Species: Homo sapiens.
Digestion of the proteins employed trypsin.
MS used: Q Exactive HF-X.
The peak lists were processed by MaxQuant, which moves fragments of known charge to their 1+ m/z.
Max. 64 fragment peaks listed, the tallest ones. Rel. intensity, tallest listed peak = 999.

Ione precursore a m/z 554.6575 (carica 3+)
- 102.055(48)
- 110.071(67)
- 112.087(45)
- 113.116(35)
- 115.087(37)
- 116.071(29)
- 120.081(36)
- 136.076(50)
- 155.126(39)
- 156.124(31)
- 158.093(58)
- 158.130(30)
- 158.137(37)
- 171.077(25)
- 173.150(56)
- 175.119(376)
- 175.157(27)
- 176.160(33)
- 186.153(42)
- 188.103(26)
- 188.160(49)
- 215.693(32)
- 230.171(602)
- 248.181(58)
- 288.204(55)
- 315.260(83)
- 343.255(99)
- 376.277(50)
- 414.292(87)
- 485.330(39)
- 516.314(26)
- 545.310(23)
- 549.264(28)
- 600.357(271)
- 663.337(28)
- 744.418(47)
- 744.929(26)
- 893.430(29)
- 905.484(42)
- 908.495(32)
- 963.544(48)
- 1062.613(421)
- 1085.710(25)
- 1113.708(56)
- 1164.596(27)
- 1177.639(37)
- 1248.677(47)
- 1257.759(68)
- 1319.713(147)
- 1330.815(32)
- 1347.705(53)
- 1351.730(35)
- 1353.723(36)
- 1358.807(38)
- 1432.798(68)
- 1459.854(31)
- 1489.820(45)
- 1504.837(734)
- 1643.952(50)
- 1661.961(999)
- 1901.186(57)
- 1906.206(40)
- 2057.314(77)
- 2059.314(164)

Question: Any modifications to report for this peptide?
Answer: Yes. What should be reported: a TMT 6/10/11-plex tag on the N-terminus and a TMT 6/10/11-plex tag on K7.

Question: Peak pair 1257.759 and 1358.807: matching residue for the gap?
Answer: The observed gap, 101.048, agrees with the residue mass of threonine (T), 101.048.

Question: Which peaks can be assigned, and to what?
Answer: immonium E 102.055, immonium R-17 112.087, y1-17 158.093, y1 175.119, tag ion 230.171, a1 315.260, b1 343.255, b2 414.292, b3 485.330, y5 549.264, b4 600.357, y7 963.544, y8 1062.613, a7 1085.710, b7 1113.708, y9 1177.639, y10 1248.677, b9 1257.759, y11 1319.713, a10 1330.815, b10 1358.807, precursor 1661.961

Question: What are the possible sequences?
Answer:
1. [TMT6plex]-LAADVGK[TMT6plex]SGTER - 99%

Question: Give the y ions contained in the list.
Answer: y1, y5, y7, y8, y9, y10 and y11.